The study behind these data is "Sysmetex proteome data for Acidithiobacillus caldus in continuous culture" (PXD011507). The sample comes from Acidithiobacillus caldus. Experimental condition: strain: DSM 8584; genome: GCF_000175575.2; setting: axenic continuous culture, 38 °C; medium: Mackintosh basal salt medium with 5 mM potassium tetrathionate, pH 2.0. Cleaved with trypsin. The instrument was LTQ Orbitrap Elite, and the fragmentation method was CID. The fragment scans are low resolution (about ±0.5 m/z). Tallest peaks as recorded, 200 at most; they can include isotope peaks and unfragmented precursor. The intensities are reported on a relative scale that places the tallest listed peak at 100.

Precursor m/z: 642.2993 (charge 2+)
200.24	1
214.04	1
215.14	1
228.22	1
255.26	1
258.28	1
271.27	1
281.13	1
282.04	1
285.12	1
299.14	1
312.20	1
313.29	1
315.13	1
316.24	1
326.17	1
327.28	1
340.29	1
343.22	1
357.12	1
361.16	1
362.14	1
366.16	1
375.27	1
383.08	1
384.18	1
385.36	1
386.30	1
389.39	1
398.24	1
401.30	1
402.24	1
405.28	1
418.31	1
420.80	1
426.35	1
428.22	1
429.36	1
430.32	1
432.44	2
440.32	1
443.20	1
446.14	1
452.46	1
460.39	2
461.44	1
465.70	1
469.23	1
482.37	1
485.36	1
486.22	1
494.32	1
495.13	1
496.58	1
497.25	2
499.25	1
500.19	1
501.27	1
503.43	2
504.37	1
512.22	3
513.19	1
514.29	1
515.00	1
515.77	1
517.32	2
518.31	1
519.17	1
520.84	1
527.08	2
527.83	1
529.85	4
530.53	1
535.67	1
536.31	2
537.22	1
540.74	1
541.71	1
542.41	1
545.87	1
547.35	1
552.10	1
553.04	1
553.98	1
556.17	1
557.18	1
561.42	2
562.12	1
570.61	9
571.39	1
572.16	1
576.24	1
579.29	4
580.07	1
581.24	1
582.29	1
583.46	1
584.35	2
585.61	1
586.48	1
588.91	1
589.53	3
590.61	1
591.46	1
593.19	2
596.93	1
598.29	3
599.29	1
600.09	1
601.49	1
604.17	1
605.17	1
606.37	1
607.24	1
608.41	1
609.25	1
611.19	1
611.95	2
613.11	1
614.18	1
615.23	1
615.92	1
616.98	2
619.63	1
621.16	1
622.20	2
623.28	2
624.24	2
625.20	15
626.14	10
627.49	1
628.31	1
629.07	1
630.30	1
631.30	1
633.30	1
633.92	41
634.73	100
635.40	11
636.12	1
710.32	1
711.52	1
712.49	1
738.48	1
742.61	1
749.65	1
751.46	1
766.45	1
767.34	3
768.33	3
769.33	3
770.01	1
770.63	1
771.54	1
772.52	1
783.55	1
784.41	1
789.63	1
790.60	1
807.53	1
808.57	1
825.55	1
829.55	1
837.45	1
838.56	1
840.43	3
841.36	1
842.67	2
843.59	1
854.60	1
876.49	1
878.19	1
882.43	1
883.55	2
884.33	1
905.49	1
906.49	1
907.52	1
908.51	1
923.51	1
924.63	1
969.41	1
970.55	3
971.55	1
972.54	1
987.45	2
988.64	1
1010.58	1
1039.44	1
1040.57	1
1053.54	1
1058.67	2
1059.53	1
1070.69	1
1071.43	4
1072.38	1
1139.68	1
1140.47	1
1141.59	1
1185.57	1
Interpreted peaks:
460.39	y4
623.28	y5 +Y
767.34	y7 +GS
461.44	y4 M+1
Call: VNTSDGSYVDRA (0.99)
Formula: C52H82N16O22 | Monoisotopic mass: 1282.5790 Da | Error: +4.0 ppm | Intensity explained: 2% | Protein match: Elongation factor P (efp, A0A1E7YMT0) | Precursor neutral mass: 1282.584 Da | Residues the ladder does not order: V1-D5, G6-S7, V9-A12